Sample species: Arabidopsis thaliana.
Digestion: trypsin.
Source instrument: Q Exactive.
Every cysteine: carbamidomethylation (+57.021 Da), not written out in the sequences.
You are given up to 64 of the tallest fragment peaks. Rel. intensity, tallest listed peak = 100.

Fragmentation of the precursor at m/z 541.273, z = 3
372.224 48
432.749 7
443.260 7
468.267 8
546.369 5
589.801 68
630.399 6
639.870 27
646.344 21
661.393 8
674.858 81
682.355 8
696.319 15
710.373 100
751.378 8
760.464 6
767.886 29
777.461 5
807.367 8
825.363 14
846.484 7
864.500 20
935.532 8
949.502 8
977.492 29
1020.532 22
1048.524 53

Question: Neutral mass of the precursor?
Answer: 1620.797 Da, where the mass equals 3 times (m/z − 1.00728).

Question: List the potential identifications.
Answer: SDAGITYREWAPGAK
Confidence: 0.99

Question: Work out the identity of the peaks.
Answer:
ion	m/z
y13 2+	710.373
y12 2+	674.858
y10 2+	589.801
y4	372.224
y14 2+	767.886
y11 2+	646.344
y5	443.260

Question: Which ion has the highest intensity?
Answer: m/z 710.373 is assigned as y13 2+, that is, the last 13 residues (AGITYREWAPGAK), charge 2+.

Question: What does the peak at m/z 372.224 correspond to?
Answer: The identity of the m/z 372.224 peak is y4: the last 4 residues (PGAK), charge 1+.